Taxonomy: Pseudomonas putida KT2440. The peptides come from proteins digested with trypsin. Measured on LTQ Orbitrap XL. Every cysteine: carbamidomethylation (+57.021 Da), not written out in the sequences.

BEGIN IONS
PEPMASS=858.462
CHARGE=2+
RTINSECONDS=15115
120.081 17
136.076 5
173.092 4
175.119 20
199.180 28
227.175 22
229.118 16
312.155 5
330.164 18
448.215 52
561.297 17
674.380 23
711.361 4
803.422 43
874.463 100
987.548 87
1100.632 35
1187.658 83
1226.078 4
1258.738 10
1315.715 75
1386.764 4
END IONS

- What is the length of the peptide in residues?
  Its length is 17 residues.

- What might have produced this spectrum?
  1. LDTAGASLLAELLGSER (confidence 99%)

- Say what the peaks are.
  [(175.119, "y1"), (448.215, "y4"), (561.297, "y5"), (674.380, "y6"), (803.422, "y7"), (874.463, "y8"), (987.548, "y9"), (1100.632, "y10"), (1187.658, "y11"), (1315.715, "y13"), (1386.764, "y14"), (229.118, "b2"), (330.164, "b3"), (312.155, "b3-H2O"), (711.361, "b8-H2O"), (173.092, "int(TA)"), (199.180, "int(LL-CO)"), (227.175, "int(LL)")]

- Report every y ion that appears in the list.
  y1, y4, y5, y6, y7, y8, y9, y10, y11, y13 and y14.

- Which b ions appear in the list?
  b2 and b3.

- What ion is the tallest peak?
  m/z: 874.463 | Ion: y8 | Description: the last 8 residues (AELLGSER), charge 1+

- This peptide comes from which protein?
  ABC transporter, permease protein (PP_0142, Q88RI7), residues 59 to 75.